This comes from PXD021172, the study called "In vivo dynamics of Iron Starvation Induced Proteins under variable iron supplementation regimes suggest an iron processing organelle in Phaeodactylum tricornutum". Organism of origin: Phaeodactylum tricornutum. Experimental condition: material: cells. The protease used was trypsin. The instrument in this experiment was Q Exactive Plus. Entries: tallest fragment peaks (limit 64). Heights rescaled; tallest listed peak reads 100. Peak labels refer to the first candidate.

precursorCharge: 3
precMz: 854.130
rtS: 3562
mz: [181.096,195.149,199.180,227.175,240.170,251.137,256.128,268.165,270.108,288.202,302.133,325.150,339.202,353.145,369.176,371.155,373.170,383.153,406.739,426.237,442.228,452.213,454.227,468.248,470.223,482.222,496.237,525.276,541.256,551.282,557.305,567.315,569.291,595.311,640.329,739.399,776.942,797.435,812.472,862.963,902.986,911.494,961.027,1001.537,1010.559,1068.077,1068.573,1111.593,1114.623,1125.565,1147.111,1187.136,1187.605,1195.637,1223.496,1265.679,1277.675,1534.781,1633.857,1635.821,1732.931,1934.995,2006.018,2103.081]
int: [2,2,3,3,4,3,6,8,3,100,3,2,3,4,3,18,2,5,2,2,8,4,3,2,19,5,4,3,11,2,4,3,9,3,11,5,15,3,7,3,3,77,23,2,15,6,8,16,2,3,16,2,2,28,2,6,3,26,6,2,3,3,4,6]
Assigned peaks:
y2 +IR: 288.202
y5 +PGD: 557.305
y7 +RV: 812.472
y7(2+): 406.739
y15(2+): 776.942
y17(2+) +GD: 862.963
y18(2+) +P: 911.494
y19(2+) +V: 961.027
y20(2+) +V: 1010.559
y21(2+) +D: 1068.077
y22(2+) +S: 1111.593
y23(2+) +A: 1147.111
y24(2+) +P: 1195.637
b2 +(cam)-IP: 268.165
b3 +A: 339.202
b4 +S: 426.237
b5 +D: 541.256
b6 +V: 640.329
b7 +V: 739.399
b17: 1633.857
y11-NH3: 1125.565
y18-NH3(2+): 902.986
y24-NH3(2+): 1187.136
a2: 240.170
int PAS: 256.128
int PGD: 270.108
int SDV: 302.133
int VPGD: 369.176
int PASD: 371.155
int ASDV: 373.170
int PGDVV: 468.248
int PASDV: 470.223
int PGDVVV: 567.315
int PASDVV: 569.291
y21(2+) M+1: 1068.573
Candidate sequences:
- (cam)-IPASDVVPGDVVVLGTGDRVPGDIR 0.85
- anything else 0.15
Cleavages seen: 13 of 24
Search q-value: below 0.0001
From protein: Cation-transporting P-type ATPase N-terminal domain-containing protein (PHATRDRAFT_23629, B7GCD8)
Position in protein: 159-183
Order not fixed by the main ion series: G9-D10, V11-G17, R19-V20, P21-D23, I24-R25